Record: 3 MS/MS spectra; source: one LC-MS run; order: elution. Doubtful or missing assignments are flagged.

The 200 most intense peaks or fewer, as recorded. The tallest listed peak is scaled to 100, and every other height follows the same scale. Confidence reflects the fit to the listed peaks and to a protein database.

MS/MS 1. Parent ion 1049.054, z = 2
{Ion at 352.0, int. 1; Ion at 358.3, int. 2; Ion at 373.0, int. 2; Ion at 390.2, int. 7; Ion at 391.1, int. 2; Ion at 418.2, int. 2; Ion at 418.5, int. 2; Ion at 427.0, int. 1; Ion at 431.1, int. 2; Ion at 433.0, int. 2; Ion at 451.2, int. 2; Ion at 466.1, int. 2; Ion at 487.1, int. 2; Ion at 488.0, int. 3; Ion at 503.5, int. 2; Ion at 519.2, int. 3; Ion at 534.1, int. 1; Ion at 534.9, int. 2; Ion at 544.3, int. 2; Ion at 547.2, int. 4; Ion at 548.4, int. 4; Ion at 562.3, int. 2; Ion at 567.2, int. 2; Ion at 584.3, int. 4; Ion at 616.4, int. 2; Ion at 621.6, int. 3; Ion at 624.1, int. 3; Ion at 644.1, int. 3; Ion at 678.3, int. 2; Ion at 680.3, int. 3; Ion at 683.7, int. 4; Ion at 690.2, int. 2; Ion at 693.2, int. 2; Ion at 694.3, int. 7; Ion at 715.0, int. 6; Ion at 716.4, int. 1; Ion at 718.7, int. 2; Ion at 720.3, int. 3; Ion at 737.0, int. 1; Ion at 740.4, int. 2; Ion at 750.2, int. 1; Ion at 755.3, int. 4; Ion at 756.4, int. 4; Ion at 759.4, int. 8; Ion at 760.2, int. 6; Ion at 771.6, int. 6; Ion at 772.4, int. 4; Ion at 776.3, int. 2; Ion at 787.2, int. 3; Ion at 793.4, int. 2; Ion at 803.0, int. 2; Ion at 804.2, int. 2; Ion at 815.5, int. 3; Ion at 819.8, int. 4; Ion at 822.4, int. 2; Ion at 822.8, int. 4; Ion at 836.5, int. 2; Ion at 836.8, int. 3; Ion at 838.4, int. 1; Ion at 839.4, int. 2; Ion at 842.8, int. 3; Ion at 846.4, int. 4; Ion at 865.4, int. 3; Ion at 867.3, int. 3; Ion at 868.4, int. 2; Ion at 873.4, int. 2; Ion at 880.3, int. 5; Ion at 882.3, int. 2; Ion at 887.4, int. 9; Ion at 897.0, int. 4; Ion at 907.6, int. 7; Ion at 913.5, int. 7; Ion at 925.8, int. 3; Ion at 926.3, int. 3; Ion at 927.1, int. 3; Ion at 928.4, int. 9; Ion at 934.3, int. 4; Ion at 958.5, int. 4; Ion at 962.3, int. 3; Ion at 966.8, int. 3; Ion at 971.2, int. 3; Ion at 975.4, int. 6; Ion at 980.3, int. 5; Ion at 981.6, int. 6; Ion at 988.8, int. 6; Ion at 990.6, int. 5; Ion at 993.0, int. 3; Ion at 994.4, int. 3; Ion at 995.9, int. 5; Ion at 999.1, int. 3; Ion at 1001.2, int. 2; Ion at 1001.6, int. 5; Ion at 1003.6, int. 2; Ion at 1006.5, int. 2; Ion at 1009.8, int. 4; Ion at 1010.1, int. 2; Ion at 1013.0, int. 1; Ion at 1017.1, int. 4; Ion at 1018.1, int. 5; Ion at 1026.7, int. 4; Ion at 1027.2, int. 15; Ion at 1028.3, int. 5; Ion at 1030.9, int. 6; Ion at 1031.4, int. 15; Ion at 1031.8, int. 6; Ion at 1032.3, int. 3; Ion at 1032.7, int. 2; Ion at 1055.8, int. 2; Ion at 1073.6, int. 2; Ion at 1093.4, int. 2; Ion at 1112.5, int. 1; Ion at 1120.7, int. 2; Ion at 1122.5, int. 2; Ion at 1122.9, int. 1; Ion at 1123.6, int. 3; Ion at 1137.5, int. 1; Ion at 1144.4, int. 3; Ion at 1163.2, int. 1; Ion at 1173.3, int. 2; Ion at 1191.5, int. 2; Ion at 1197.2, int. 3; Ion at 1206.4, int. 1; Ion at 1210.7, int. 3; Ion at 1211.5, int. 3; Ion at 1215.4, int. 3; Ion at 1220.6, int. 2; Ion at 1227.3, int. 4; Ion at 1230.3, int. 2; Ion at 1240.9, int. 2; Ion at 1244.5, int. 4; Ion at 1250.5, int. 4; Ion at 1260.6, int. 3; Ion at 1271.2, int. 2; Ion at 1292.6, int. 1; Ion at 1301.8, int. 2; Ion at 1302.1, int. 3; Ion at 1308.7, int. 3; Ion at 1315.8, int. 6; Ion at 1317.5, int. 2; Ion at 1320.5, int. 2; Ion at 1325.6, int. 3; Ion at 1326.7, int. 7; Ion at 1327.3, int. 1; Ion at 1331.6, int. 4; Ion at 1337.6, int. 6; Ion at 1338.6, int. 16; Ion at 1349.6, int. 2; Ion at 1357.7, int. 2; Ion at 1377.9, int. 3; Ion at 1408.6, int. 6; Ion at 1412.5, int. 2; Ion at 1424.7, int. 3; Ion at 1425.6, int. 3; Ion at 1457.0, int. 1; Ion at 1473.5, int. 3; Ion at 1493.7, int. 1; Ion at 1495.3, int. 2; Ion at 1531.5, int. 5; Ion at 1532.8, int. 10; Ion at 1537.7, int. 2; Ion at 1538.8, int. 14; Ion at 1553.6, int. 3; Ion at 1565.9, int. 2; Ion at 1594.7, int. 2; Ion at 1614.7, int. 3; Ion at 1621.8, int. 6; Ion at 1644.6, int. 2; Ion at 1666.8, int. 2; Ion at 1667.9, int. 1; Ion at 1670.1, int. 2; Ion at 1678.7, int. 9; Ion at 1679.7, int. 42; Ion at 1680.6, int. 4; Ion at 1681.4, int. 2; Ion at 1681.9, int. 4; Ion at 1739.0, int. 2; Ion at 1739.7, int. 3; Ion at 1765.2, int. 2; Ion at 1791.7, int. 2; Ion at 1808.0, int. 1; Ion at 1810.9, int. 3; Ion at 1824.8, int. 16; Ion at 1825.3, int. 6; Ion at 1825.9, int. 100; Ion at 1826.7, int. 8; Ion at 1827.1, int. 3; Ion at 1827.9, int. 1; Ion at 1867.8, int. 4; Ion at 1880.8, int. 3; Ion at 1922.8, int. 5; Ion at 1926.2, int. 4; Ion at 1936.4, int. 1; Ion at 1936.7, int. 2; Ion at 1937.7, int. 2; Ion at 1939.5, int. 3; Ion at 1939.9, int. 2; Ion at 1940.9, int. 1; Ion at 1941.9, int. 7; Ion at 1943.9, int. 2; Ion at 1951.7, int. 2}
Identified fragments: -
Candidate: no reliable match

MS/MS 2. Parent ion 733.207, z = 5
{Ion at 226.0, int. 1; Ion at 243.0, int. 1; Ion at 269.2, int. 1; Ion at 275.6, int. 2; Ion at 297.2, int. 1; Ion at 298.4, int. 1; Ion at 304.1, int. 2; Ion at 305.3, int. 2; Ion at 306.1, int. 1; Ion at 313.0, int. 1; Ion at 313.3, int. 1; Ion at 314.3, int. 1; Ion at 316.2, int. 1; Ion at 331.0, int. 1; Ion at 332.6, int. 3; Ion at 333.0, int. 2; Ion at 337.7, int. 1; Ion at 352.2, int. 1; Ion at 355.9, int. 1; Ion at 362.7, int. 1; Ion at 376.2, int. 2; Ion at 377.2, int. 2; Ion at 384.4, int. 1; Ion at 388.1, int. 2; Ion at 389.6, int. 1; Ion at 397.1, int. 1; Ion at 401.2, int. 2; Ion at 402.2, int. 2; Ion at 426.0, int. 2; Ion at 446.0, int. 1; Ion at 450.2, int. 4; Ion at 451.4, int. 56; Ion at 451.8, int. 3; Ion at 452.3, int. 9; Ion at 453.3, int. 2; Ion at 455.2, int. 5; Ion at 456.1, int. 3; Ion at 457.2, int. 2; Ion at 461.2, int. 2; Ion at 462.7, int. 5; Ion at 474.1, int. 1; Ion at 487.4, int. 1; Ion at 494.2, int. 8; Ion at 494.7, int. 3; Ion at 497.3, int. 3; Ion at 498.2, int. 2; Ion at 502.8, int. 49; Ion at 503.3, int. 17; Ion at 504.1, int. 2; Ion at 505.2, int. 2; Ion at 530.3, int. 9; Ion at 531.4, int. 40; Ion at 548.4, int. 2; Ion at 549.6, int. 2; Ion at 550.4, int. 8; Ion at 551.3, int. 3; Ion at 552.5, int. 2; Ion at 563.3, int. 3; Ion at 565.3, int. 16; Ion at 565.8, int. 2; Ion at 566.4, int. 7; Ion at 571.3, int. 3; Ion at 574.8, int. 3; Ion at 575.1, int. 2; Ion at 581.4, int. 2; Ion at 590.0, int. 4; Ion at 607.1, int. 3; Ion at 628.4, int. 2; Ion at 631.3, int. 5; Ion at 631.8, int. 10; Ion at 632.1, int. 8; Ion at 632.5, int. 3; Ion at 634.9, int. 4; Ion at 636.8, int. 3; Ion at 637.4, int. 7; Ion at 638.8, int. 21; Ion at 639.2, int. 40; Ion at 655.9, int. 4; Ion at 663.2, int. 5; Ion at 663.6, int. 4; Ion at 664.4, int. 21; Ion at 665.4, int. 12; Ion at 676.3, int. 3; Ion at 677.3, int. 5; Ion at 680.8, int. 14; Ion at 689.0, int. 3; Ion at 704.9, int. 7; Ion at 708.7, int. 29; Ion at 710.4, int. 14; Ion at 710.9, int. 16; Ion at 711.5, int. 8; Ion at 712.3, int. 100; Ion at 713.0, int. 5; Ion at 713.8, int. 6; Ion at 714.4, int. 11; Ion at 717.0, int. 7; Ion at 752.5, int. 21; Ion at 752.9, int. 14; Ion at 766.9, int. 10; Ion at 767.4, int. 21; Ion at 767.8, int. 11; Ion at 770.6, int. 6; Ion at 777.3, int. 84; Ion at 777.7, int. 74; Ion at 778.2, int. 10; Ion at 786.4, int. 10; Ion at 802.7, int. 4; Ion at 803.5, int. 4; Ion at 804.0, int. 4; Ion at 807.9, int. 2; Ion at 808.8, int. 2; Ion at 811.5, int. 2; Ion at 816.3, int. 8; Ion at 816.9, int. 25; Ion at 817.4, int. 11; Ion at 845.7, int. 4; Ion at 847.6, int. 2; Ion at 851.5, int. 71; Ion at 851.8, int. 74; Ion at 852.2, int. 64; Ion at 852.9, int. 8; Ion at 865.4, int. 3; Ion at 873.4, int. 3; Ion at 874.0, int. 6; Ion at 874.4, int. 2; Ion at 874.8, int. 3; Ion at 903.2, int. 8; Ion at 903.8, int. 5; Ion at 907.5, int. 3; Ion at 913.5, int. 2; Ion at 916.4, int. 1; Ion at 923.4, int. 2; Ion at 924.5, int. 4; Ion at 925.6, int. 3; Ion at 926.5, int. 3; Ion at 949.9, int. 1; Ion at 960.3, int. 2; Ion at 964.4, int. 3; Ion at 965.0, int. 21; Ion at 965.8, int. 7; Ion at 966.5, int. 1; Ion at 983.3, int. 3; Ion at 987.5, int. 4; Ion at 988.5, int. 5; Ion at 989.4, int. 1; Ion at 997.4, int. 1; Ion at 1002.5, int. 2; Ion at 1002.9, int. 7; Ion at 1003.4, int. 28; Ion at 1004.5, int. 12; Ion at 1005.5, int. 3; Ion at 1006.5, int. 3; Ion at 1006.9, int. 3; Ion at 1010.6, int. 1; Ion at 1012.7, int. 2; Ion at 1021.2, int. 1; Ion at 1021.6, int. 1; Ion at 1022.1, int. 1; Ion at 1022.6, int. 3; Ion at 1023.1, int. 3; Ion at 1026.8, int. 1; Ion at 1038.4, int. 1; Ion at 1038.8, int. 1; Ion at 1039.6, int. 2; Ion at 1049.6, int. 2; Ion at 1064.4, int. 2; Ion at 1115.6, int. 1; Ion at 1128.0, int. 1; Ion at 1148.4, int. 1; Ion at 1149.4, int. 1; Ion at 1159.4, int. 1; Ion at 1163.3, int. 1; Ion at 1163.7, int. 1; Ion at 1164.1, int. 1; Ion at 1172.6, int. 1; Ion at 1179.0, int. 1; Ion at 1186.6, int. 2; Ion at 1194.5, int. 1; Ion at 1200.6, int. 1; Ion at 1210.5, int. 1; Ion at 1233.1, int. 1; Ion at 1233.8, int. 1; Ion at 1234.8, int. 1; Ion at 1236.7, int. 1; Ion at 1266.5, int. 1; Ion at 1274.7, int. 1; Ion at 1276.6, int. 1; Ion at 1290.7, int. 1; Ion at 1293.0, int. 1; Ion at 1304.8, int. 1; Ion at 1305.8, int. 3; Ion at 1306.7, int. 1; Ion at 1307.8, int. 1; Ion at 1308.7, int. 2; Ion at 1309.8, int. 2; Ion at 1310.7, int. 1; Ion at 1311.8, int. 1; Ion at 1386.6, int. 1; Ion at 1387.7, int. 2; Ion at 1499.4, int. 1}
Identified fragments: -
Candidate: not identified

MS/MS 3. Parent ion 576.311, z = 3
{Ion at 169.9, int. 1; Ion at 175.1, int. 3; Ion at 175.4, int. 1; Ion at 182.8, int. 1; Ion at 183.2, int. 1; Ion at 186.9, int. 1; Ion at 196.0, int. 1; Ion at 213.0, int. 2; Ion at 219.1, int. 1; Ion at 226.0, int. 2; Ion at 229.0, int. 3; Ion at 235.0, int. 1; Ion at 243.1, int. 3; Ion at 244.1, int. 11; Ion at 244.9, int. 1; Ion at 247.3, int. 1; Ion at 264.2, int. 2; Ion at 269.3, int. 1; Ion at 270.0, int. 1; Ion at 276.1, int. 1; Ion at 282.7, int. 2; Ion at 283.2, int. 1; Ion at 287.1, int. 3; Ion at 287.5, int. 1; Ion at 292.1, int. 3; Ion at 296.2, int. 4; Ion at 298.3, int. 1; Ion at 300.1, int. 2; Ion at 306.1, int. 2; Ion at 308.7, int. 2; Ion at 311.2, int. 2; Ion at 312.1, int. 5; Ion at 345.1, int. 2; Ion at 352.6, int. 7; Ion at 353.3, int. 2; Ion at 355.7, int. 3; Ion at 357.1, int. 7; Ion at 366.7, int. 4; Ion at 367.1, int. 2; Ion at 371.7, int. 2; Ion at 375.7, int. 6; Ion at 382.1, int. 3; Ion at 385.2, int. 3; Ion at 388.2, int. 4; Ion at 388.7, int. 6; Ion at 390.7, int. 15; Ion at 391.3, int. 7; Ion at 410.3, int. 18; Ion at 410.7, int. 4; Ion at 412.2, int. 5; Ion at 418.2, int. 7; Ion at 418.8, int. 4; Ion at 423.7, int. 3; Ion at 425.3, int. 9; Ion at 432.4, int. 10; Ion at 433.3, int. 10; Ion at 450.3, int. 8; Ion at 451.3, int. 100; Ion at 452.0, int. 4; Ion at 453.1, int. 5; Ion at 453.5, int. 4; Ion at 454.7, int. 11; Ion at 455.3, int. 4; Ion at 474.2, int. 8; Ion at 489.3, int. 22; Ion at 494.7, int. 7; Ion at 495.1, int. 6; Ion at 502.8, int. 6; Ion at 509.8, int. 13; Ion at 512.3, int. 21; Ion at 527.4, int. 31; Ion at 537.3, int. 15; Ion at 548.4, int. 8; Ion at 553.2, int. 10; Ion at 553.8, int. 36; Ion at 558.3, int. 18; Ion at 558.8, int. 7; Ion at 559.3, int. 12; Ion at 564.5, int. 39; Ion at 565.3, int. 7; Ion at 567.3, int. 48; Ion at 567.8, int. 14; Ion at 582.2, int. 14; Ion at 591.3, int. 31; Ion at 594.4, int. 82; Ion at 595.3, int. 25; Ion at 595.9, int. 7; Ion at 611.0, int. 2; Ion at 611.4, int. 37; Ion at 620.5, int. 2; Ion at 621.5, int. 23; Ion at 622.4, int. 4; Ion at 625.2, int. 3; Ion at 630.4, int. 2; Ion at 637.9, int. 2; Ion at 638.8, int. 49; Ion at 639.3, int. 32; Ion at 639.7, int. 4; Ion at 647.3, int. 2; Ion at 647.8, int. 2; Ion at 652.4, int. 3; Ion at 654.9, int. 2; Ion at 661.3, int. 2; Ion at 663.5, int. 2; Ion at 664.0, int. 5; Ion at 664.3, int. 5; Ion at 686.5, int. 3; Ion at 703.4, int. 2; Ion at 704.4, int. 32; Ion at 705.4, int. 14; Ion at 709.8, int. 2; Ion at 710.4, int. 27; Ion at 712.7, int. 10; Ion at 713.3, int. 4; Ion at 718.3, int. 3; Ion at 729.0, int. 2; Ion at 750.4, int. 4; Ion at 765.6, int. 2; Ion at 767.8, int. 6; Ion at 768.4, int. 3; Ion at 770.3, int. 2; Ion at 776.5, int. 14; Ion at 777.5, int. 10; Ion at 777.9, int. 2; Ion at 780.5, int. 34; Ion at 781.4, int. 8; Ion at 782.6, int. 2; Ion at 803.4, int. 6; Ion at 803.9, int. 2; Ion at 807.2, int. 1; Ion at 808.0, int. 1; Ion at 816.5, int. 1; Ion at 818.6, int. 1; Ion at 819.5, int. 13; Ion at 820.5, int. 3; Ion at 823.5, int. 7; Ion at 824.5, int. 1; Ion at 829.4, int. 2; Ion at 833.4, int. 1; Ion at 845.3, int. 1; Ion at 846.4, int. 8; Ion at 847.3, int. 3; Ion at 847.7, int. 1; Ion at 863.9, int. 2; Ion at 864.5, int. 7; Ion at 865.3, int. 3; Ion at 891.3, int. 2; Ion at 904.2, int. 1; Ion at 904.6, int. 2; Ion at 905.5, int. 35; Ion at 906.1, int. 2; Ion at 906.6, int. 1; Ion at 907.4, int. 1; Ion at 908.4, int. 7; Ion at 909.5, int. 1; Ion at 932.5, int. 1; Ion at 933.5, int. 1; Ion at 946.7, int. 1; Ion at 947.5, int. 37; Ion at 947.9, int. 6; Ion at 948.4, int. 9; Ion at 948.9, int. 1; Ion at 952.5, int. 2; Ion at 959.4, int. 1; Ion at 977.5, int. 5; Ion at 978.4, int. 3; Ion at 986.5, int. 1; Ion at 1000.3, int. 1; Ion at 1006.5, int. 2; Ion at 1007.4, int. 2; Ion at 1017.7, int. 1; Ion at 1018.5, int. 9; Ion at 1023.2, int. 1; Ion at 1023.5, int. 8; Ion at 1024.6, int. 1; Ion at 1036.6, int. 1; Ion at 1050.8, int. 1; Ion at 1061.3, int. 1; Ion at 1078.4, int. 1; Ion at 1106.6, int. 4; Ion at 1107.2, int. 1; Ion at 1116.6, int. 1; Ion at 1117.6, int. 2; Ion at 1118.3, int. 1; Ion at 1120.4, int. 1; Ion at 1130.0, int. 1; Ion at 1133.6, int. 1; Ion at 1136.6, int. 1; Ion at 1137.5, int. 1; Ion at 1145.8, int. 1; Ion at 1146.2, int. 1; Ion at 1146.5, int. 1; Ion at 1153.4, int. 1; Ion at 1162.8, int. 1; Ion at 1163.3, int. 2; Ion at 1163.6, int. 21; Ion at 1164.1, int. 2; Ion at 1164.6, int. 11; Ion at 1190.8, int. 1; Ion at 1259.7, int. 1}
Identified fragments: -
Candidate: not identified

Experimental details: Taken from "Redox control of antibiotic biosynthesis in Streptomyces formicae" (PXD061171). Derived from Streptomyces formicae. Recorded for this sample: material: whole-cell biomass; medium: SFM agar; time: 5 days growth. Digested with trypsin. How were the spectra acquired? On Orbitrap Eclipse, using CID. Fragment tolerance: 0.5 m/z.